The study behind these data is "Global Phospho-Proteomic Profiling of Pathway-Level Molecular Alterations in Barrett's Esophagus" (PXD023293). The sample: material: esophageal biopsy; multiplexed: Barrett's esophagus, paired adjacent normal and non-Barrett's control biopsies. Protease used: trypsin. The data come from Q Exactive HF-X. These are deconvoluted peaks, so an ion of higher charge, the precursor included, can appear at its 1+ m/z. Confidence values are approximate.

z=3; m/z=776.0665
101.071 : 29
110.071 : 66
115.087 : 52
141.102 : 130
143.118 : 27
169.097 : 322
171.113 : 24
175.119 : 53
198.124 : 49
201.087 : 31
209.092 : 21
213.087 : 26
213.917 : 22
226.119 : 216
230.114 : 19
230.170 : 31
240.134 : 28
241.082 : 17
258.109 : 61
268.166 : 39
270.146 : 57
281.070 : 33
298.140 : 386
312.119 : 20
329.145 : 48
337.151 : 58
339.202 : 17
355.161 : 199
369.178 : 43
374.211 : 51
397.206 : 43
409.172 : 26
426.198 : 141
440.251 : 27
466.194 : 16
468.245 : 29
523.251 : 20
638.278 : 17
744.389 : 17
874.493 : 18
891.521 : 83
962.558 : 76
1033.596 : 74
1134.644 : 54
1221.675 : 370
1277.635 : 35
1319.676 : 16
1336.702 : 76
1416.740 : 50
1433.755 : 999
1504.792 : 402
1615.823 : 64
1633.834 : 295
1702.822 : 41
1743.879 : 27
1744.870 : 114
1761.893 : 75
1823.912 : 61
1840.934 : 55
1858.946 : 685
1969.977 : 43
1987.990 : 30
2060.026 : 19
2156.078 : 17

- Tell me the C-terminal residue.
  It is arginine (R).

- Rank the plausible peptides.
  * VAPAEPQEAPDSTAAGGSASK[+229.1629]R: 0.99

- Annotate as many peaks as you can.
  101.071 immonium Q, 141.102 AP-CO internal, 143.118 a2, 169.097 AP internal, 171.113 b2, 175.119 y1, 198.124 PQ-CO internal, 201.087 AE internal, 213.087 PD internal, 226.119 PQ internal, 230.114 QE-CO internal, 230.170 tag ion, 240.134 APA internal, 258.109 QE internal, 268.166 b3, 298.140 PAE internal, 329.145 QEA internal, 337.151 EPQ-H2O internal, 339.202 b4, 355.161 EPQ internal, 369.178 APAE internal, 426.198 AEPQ internal, 440.251 a5, 468.245 b5, 523.251 PAEPQ internal, 638.278 PQEAPD internal, 744.389 y14-NH3 2+, 874.493 y7-NH3, 891.521 y7, 962.558 y8, 1033.596 y9, 1134.644 y10, 1221.675 y11, 1319.676 y12-NH3, 1336.702 y12, 1416.740 y13-NH3, 1433.755 y13, 1504.792 y14, 1615.823 y15-H2O, 1633.834 y15, 1743.879 y16-H2O, 1744.870 y16-NH3, 1761.893 y16, 1840.934 y17-H2O, 1858.946 y17, 1969.977 y18-H2O, 1987.990 y18, 2156.078 y20

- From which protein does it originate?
  Triokinase/FMN cyclase (TKFC, Q3LXA3), residues 352 to 373.